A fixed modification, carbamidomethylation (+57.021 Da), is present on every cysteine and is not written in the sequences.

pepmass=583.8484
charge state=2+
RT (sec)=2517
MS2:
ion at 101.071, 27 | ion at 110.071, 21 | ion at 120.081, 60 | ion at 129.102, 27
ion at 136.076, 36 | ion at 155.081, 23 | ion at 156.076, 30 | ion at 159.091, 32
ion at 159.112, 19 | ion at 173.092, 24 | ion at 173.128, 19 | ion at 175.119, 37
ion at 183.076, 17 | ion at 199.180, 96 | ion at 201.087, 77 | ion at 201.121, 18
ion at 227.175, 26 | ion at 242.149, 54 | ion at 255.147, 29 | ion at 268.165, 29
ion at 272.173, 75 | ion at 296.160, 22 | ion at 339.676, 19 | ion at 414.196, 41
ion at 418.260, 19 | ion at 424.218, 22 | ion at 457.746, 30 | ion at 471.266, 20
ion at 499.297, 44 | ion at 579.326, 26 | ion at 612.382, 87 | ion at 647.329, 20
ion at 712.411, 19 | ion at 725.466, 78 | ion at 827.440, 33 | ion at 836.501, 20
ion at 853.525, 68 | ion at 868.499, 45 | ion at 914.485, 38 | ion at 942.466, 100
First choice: EAIQIINLPR
Estimated confidence: 0.99
Alternative assignments: none in contention
Elemental formula: C52H91N15O15
Calculated mass: 1165.6819 Da
Share of listed intensity explained: 41%
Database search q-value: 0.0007
Neutral mass: 1165.682 Da
Stretches of unproven order: E1-A2, N7-L8
Labelled peaks: 101.07 immonium Q | 173.09 a2 | 175.12 y1 | 183.08 b2-18 | 201.09 b2 | 255.15 y2-17 | 272.17 y2 | 296.16 b3-18 | 424.22 b4-18 | 499.30 y4 | 612.38 y5 | 725.47 y6 | 836.50 y7-17 | 853.53 y7

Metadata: The sample is from Arabidopsis thaliana. Proteins were cut into peptides with trypsin. Tandem mass spectra were obtained on LTQ by means of HCD fragmentation.